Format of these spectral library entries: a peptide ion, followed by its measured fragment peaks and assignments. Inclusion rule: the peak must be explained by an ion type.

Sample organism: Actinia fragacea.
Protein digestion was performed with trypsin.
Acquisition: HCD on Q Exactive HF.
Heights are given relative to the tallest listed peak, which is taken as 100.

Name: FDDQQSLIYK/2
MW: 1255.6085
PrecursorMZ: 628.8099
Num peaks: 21
101.07 5 immonium Q
120.08 100 immonium F
129.10 10 y(1)-H2O
130.09 8 y(1)-NH3
136.08 12 immonium Y
147.11 19 y(1)
201.12 7 int(SL)
235.11 24 a(2)
244.09 6 int(DQ)
263.10 20 b(2)
310.17 37 y(2)
378.13 10 b(3)
423.26 11 y(3)
536.34 6 y(4)
623.37 17 y(5)
734.40 5 y(6)-NH3
751.43 12 y(6)
862.46 8 y(7)-NH3
879.49 7 y(7)
994.52 22 y(8)
1109.54 18 y(9)
Est. probability: 0.99

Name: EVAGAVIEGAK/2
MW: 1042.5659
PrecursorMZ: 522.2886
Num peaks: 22
101.07 11 int(AG-CO)
102.05 22 a(1)
129.07 13 int(AG)
129.10 34 y(1)-H2O
130.09 15 y(1)-NH3
147.11 36 y(1)
201.12 100 a(2)
211.11 24 b(2)-H2O
228.13 25 int(VAG)
229.12 24 b(2)
275.17 26 y(3)
282.14 22 b(3)-H2O
299.17 12 int(VAGA)
339.16 30 b(4)-H2O
357.17 17 b(4)
404.21 28 y(4)
410.20 13 b(5)-H2O
517.30 43 y(5)
616.36 33 y(6)
687.40 30 y(7)
744.42 51 y(8)
815.46 57 y(9)
Est. probability: 0.99